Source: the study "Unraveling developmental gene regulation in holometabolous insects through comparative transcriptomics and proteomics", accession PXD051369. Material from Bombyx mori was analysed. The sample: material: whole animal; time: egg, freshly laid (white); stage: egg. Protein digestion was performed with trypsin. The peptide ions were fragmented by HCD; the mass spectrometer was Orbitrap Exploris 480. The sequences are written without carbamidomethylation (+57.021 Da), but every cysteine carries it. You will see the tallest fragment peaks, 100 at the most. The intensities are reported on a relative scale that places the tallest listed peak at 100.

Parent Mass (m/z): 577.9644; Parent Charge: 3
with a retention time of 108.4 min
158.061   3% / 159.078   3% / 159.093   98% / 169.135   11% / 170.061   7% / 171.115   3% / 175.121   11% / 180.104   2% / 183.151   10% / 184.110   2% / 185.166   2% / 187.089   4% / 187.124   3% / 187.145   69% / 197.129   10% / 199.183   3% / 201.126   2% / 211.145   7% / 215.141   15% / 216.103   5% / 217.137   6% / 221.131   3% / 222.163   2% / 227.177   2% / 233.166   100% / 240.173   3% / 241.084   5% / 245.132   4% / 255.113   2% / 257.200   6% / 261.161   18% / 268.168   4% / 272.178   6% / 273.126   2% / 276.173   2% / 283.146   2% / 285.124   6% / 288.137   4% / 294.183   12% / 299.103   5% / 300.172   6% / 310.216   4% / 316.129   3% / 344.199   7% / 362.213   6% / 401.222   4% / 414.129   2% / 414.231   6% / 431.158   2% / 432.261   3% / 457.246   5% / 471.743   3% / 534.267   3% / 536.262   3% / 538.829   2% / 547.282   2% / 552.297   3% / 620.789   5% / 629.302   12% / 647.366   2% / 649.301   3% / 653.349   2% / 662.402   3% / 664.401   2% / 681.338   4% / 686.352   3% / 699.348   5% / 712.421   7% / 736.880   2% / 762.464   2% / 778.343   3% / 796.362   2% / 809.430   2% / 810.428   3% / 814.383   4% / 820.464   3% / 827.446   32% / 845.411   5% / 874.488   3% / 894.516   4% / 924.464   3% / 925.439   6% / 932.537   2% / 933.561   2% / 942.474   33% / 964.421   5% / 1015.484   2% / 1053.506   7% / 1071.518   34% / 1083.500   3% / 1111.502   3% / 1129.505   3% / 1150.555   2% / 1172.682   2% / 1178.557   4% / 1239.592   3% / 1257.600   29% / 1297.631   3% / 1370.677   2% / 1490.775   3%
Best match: FITLWEDN(deam)RVYFK [very high, 99%]
Modifications: deamidation on N8
Calculated mass: 1730.8668 Da
Precursor mass error: +2.6 ppm
Matched intensity: 71%
Backbone bonds with an ion: 9 of 12
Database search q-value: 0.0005
From protein: Uncharacterized protein (A0A8R1WFA7)
Residues: 151-163
Measured neutral mass: 1730.871 Da
Stretches of unproven order: F1-I2, R9-V10, F12-K13
Matched peaks: 233.166 = a2, 159.093 = immonium W, 187.145 = int. IT-CO, 1071.518 = y8, 942.474 = y7, 827.446 = y6, 1257.600 = y9, 261.161 = b2, 215.141 = int. IT, 294.183 = y2, 629.302 = y9++, 197.129 = int. IT-H2O, 712.421 = y5, 1053.506 = y8-H2O, 344.199 = b3-H2O, 272.178 = int. LW-CO, 414.231 = y6++, 300.172 = int. LW, 362.213 = b3, 925.439 = y7-NH3, 620.789 = y9-NH3++, 457.246 = y3, 288.137 = int. WE-CO, 401.222 = int. TLW, 924.464 = y7-H2O, 471.743 = y7++, 534.267 = int. N(deam)RVY, 1239.592 = y9-H2O, 536.262 = y8++, 810.428 = y6-NH3, 316.129 = int. WE, 276.173 = y2-H2O, 431.158 = int. WED, 1370.677 = y10